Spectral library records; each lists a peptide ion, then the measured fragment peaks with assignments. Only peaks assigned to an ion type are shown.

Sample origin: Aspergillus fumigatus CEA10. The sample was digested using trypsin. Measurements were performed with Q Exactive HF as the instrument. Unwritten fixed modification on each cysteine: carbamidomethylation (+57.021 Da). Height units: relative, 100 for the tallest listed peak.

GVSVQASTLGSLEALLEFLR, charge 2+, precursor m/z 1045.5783
120.081 14 imm F
129.103 33 a2
157.097 25 b2
159.113 22 internal-VS-CO
175.119 39 y1
187.107 25 internal-VS
200.103 11 internal-QA
226.119 32 b3-H2O
228.134 25 internal-VQ
244.129 38 b3
297.155 20 internal-SVQ-H2O
299.170 9 internal-VQA
315.166 23 internal-SVQ
325.187 30 b4-H2O
386.203 14 internal-SVQA
435.269 26 y3
564.317 23 y4
677.393 16 y5
790.486 17 y6
861.525 24 y7
990.562 27 y8
1190.675 20 y10
1229.676 14 y11-H2O
1247.698 100 y11
1360.780 30 y12
1461.825 26 y13
1548.857 39 y14
1619.902 45 y15
Conf.: very high

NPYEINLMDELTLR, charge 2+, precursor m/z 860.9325
136.076 100 imm Y
175.119 56 y1
195.077 27 b2-NH3
212.102 46 b2
215.140 21 internal-LT
228.134 26 internal-IN
358.140 35 b3-NH3
375.164 42 b3
390.167 20 internal-PYE
502.341 26 y4
504.209 29 b4
631.382 43 y5
746.406 28 y6
877.449 52 y7
990.525 31 y8
1104.562 37 y9
1217.679 34 y10
Conf.: very high

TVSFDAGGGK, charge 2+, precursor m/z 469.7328
129.102 32 y1-H2O
130.086 15 y1-NH3
147.113 15 y1
173.129 100 a2
201.123 14 b2
261.156 11 y3
318.175 10 y4
389.215 17 y5
504.239 15 y6
738.341 20 y8
Conf.: very high

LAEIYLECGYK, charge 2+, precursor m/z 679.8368
129.102 36 y1-H2O
130.087 25 y1-NH3
136.076 48 imm Y
147.113 34 y1
157.134 67 a2
185.128 100 b2
286.176 6 a3
310.177 13 y2
314.171 55 b3
367.199 19 y3
381.124 11 internal-CGY
406.200 10 internal-EIY
527.229 40 y4
638.264 9 y5-H2O
656.270 31 y5
769.354 37 y6
932.416 58 y7
1045.507 19 y8
1174.554 12 y9
1245.593 5 y10
Conf.: very high